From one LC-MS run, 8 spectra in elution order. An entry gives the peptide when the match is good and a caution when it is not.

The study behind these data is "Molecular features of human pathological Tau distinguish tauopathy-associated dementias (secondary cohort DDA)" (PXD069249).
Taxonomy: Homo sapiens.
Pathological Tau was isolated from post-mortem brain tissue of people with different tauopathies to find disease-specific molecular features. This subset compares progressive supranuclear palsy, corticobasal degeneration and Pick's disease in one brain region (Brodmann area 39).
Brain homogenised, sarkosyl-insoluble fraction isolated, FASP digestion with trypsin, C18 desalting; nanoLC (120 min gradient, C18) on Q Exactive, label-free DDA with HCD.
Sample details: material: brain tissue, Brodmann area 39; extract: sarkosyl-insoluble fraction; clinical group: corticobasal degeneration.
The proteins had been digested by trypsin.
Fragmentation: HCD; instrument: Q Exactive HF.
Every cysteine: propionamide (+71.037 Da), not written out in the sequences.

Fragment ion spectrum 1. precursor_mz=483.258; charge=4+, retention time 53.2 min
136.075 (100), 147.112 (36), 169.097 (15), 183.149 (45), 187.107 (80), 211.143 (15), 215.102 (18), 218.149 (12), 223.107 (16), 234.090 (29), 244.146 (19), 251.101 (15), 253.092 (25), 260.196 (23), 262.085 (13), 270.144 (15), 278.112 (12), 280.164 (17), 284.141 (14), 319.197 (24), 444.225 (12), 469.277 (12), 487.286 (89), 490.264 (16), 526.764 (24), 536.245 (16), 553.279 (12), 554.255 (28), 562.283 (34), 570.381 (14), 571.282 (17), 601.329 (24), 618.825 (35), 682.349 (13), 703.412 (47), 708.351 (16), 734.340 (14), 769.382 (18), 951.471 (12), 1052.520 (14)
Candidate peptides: not identified
Several fragments fit a peptide of similar m/z: HDTSLKPISVSYNPATAK/4 at m/z 483.01, with 147.112: y1, 218.149: y2, 253.092: b2, 319.197: y3, 487.286: y5, 554.255: b5, 601.329: y6, 682.349: b6

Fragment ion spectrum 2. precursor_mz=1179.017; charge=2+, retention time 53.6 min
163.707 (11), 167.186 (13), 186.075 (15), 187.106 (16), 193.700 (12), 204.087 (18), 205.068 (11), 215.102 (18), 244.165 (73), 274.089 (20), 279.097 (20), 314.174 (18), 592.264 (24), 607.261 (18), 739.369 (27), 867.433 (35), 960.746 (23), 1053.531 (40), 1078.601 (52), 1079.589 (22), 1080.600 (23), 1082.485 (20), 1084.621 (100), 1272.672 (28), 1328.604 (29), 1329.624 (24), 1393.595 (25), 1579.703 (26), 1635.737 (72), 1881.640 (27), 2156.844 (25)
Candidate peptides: no confident match

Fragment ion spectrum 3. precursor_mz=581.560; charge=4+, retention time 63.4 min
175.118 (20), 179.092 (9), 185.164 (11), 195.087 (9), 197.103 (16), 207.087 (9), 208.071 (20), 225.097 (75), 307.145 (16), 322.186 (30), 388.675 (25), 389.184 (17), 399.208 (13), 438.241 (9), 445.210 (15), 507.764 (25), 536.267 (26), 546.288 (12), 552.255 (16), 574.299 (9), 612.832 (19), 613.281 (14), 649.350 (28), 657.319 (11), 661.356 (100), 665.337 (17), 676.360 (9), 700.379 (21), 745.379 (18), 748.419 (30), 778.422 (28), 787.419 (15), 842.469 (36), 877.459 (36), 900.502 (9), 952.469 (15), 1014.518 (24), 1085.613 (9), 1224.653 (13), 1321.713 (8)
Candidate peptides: unidentified

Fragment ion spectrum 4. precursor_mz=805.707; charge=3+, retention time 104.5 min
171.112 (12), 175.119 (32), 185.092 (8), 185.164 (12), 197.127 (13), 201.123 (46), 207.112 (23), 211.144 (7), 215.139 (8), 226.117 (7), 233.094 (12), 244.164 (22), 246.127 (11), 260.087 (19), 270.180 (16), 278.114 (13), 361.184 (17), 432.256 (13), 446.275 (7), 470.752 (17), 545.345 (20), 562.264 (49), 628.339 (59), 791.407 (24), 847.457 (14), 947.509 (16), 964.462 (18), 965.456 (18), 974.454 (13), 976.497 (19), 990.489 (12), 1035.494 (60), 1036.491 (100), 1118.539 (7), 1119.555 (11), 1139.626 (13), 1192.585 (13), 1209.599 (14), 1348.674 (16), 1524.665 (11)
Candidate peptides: not identified

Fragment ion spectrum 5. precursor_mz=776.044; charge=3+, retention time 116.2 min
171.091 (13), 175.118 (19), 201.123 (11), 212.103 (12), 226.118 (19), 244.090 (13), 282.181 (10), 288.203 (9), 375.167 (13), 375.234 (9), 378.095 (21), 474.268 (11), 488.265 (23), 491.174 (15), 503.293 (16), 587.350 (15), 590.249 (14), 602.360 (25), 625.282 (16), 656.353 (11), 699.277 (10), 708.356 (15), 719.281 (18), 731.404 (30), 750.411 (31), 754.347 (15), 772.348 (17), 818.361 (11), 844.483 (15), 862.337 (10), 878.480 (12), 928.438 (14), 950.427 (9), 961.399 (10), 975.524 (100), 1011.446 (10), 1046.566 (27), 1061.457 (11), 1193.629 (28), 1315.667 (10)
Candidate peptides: unknown
Several fragments fit a peptide of similar m/z: DM(ox)DLVEVNEAFAPQYLAVER/3 at m/z 775.71, with 175.118: y1, 378.095: b3, 474.268: y4, 587.350: y5, 590.249: b5, 750.411: y6, 818.361: b7, 975.524: y8, 1046.566: y9, 1193.629: y10

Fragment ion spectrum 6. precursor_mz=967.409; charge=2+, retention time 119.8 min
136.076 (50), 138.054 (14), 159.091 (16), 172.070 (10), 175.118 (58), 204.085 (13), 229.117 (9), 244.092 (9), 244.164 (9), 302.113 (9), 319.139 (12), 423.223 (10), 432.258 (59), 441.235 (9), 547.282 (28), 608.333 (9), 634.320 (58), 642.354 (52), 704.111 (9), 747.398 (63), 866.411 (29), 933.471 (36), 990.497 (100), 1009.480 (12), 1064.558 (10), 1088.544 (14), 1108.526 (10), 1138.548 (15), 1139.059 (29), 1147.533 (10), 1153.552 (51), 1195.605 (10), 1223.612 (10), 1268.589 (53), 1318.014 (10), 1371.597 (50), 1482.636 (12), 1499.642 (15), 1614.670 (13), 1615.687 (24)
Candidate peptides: unidentified

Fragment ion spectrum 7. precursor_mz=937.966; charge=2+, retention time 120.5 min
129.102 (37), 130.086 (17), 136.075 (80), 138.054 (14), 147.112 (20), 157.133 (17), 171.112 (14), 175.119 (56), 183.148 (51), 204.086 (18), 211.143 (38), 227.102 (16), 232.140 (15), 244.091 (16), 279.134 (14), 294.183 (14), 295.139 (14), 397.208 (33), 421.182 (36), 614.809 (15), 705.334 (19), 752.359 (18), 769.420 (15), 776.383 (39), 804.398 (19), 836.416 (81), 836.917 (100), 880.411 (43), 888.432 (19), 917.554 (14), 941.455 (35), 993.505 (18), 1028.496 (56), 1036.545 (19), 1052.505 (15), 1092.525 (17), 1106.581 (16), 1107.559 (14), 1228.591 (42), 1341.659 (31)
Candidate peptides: none found

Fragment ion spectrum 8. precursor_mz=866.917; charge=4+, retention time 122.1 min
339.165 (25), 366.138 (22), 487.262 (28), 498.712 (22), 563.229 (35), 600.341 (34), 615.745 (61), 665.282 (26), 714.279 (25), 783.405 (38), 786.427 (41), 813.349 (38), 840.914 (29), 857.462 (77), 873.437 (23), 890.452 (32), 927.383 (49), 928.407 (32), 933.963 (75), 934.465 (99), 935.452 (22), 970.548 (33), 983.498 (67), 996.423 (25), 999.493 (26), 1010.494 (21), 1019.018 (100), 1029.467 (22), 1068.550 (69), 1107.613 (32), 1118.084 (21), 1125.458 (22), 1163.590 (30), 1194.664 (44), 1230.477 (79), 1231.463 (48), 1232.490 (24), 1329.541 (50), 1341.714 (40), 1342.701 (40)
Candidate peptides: {"ANEFHDVNCEVVAVSVDSHFSHLAWINTPR": 0.99}
Monoisotopic mass: 3463.6368 Da
Residues whose order the peaks leave open: A1-D6, C9-E10, S18-H19, F20-S21, N27-R30
Assigned peaks: 487.262: y4, 600.341: y5, 615.745: b10²⁺, 665.282: b11²⁺, 714.279: b6, 783.405: y13²⁺, 786.427: y6, 813.349: b7, 840.914: y14²⁺, 857.462: y7, 890.452: y15²⁺, 927.383: b8, 933.963: y16²⁺, 934.465: y16²⁺ iso1, 970.548: y8, 983.498: y17²⁺, 1010.494: y18-NH3²⁺, 1019.018: y18²⁺, 1068.550: y19²⁺, 1107.613: y9, 1118.084: y20²⁺, 1230.477: b10, 1329.541: b11, 1341.714: y11